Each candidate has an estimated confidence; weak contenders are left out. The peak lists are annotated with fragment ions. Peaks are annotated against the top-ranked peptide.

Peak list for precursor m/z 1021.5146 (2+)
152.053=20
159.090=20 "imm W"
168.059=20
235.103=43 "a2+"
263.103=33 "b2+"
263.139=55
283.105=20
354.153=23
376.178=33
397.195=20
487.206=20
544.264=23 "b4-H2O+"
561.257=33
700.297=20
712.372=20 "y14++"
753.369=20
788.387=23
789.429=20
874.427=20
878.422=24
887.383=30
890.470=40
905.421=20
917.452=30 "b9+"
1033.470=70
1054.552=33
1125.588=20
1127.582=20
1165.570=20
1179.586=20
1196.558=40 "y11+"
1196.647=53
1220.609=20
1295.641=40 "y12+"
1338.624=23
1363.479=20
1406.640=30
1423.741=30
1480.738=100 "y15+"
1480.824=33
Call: DFLWGGAVAAHQVEGGWNK (confidence 0.90)
PTMs: none
Chemical formula: C94H132N26O26
Monoisotopic mass: 2040.9806 Da
Precursor error: +16.7 ppm
Intensity explained: 29%
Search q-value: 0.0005
Order taken from the database: D1-F2, L3-W4, G6-A7, A10-K19

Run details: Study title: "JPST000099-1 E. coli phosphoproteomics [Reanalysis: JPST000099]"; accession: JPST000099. The analysed material came from Escherichia coli. Conditions of this sample: extract: phosphopeptide enrichment. Digestion: trypsin. Acquired on TripleTOF 5600.